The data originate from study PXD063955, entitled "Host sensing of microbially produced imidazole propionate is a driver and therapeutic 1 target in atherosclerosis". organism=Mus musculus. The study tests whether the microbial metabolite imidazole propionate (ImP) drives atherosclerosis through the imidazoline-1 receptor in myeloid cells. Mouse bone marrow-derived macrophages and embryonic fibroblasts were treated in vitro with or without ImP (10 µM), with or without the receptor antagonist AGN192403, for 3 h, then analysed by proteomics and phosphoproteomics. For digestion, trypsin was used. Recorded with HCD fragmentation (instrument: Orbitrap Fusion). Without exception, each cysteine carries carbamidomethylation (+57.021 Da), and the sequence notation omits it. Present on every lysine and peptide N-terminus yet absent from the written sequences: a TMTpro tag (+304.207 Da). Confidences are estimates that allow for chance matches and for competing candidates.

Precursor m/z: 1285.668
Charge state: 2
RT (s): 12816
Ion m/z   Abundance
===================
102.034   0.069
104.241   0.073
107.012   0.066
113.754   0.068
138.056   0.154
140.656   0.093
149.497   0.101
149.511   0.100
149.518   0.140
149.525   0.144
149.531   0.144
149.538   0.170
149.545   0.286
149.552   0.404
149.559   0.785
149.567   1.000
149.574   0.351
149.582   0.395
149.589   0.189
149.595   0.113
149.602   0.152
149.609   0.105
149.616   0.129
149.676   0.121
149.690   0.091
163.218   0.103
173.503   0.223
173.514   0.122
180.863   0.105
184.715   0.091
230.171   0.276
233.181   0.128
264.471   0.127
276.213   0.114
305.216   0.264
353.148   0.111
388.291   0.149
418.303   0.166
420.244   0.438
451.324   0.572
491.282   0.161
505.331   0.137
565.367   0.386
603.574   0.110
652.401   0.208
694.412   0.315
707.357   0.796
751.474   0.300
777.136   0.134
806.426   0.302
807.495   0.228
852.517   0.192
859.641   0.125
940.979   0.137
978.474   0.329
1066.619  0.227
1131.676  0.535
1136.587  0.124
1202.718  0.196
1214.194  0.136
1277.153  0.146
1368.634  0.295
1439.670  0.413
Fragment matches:
451.324	y1 +K
565.367	y2 +N
694.412	y3 +E
807.495	y4 +L
1131.676	y7 +PNI
1202.718	y8 +A
420.244	b1 +D
491.282	b2 +A
707.357	b4 +TN[+0.9840]
806.426	b5 +V
978.474	b7 +GD
1368.634	b11
1439.670	b12 +A
1277.153	precursor-NH3^2+
305.216	tag ion
Rank 1: DATN[+0.9840]VGDEGGFAPNILENK
ID confidence: very strong, 98%
Mods: deamidation on N4
Formula: C99[13C]14H178N24[15N]4O39
Monoisotopic mass: 2569.3157 Da
Matched intensity: 37%
Bonds covered: 11 of 18
From protein: Alpha-enolase (Eno1, P17182)
Position in protein: 203-221
Residues whose order the peaks leave open: T3-N4, G6-D7, E8-F11, P13-I15